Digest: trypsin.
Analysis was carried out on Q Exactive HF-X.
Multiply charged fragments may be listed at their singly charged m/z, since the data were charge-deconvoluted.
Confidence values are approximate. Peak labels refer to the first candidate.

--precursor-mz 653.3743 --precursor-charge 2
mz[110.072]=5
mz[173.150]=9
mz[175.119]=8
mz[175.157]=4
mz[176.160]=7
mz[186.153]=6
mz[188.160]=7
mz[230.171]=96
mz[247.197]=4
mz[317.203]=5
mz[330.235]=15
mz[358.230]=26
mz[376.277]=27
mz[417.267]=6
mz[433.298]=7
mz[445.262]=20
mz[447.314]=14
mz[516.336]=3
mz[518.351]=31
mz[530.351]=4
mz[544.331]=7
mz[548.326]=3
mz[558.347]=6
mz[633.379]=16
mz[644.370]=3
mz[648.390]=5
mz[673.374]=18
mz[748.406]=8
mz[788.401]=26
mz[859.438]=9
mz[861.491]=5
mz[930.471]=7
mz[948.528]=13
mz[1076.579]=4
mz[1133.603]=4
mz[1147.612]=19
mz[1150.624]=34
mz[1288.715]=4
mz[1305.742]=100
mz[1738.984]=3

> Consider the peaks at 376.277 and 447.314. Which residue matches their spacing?
The gap comes to 71.037. The residue that fits is alanine (A), residue mass 71.037.

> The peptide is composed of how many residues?
It contains 8 residues.

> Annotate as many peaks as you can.
whole tag (230.171), a1 (330.235), b1 (358.230), y1 (376.277), a2 (417.267), b2 (445.262), y2 (447.314), y3 (518.351), a3 (530.351), b3 (558.347), y4 (633.379), precursor-H2O++ (644.370), b4 (673.374), y5 (748.406), b5 (788.401), b6 (859.438), y6 (861.491), b7 (930.471), y7 (948.528), precursor (1305.742)

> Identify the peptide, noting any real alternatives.
(+229.16)-QSLDDAAK(+229.16)
P(correct): 99%